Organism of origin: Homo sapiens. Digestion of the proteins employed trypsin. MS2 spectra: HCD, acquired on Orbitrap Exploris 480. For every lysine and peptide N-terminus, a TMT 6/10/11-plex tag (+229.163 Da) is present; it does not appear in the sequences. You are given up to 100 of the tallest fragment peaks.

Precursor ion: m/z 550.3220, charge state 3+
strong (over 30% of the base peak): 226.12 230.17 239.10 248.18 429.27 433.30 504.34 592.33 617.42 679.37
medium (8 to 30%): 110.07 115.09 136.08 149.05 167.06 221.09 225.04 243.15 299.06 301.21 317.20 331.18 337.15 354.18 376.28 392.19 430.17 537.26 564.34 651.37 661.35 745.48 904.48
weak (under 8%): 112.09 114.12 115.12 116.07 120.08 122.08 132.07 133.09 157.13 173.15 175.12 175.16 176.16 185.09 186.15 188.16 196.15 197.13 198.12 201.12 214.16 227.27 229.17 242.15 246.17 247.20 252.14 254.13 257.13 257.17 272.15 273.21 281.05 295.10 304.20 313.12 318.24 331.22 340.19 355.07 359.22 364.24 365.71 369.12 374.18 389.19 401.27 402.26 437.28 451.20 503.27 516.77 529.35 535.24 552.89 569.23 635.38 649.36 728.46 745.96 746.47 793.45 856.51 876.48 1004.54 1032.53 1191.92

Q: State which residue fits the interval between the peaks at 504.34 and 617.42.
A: The separation is 113.08, consistent with leucine or isoleucine (L/I) at residue mass 113.08.

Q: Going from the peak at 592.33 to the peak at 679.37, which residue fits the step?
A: A difference of 87.04 is observed; it matches serine (S), residue mass 87.03.

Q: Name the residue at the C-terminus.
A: K, lysine.

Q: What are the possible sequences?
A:
1) AQYSPQQLAGK (confidence 99%)

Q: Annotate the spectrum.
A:
136.08 → imm(Y)
185.09 → int. SP
198.12 → int. PQ-CO
214.16 → int. QL-CO
226.12 → int. PQ
230.17 → tag ion
242.15 → int. QL
257.13 → int. QQ
273.21 → a1
301.21 → b1
354.18 → int. PQQ
376.28 → y1
401.27 → a2
429.27 → b2
433.30 → y2
437.28 → y6^2+
504.34 → y3
564.34 → a3
592.33 → b3
617.42 → y4
651.37 → a4
661.35 → b4-H2O
679.37 → b4
728.46 → y5-NH3
745.48 → y5
856.51 → y6-NH3
876.48 → a6
904.48 → b6
1004.54 → a7
1032.53 → b7